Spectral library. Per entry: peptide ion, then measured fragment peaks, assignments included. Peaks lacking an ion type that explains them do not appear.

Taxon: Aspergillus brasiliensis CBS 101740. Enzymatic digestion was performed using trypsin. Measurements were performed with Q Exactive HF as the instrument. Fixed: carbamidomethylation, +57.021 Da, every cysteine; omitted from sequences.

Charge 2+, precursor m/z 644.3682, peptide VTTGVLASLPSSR
(173.129) 19 a2;
(175.118) 25 y1;
(183.114) 13 b2-H2O;
(201.123) 18 b2;
(284.159) 15 b3-H2O;
(341.179) 15 b4-H2O;
(359.191) 14 b4;
(446.234) 38 y4;
(646.350) 53 y6;
(717.387) 88 y7;
(830.466) 100 y8;
(929.540) 13 y9;
(986.557) 22 y10;
(1087.604) 24 y11
Posterior probability: 99%